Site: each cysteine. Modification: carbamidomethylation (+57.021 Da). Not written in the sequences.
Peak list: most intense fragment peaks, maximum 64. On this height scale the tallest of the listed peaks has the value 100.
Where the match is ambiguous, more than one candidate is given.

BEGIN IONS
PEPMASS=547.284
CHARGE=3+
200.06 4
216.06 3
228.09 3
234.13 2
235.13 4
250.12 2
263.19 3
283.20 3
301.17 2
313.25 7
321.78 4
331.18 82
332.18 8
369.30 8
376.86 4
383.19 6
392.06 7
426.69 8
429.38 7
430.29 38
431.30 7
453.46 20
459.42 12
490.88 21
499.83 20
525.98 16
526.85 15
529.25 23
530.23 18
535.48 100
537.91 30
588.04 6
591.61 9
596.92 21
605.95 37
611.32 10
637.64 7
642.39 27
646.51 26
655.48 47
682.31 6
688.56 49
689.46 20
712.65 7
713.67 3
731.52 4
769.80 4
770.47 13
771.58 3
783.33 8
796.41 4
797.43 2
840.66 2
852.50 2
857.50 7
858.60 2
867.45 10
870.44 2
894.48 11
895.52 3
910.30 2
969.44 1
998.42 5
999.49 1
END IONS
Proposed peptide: GDKYM[Oxidation]ATSQVLVPSK
Conf.: 0.98
Mods: oxidation on M5; Calculated mass: 1638.8287 Da; Matched intensity: 49%; Backbone bonds with an ion: 9 of 14; Measured neutral mass: 1638.830 Da
Labelled peaks:
234.13	y2
283.20	b3-H2O
301.17	b3
321.78	y6^2+
331.18	y3
383.19	b7-H2O^2+
426.69	b8-H2O^2+
429.38	y8^2+
430.29	y4
431.30	y4 M+1
490.88	b9-H2O^2+
499.83	b9^2+
596.92	b11-H2O^2+
605.95	b11^2+
611.32	b5
642.39	y6
646.51	b12-H2O^2+
655.48	b12^2+
682.31	b6
770.47	y7
771.58	y7 M+1
783.33	b7
857.50	y8
858.60	y8 M+1
870.44	b8
998.42	b9
999.49	b9 M+1

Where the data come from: The sample derives from Homo sapiens. The sample: strain: MCF-7; material: cells; extract: immunoprecipitate, in-gel trypsin digest. Cleavage enzyme: trypsin. MS2 resolution: low (0.5 m/z tolerance).